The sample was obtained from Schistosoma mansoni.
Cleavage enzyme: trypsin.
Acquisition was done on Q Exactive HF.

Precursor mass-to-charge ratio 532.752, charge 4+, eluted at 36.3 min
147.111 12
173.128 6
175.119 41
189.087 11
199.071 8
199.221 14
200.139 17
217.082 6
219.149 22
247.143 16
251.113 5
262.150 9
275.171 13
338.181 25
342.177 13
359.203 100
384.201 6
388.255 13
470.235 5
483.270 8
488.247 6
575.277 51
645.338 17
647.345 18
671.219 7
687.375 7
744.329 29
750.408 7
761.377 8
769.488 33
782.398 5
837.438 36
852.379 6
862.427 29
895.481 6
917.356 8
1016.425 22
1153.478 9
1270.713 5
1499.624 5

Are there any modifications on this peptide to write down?
Yep: carbamidomethylation on C5.

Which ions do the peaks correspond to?
m/z 175.119: y1+ +R
m/z 262.150: y2+ +S
m/z 359.203: y3+ +P
m/z 488.247: y4+ +E
m/z 575.277: y5+ +S
m/z 761.377: y7+ +SV
m/z 862.427: y8+ +T
m/z 247.143: b2+ +VF
m/z 483.270: b4+ +VH
m/z 1016.425: b9+
m/z 1153.478: b10+ +H
m/z 342.177: y3-NH3+
m/z 470.235: y4-H2O+
m/z 219.149: a2+
m/z 189.087: int. TS
m/z 199.071: int. SE-H2O
m/z 217.082: int. SE
m/z 384.201: int. FVH

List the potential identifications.
VFVHC[Carbamidomethyl]GDSNHLTSVSEPSR
Reliability: 99%

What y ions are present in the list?
y1, y2, y3, y4, y5, y7 and y8.

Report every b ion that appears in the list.
b2, b4, b9 and b10.

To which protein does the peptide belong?
Glucosidase 2 subunit beta (A0A3Q0KLU8), residues 404 to 422.

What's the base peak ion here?
m/z 359.203 represents y3+, namely the last 3 residues (PSR), charge 1+.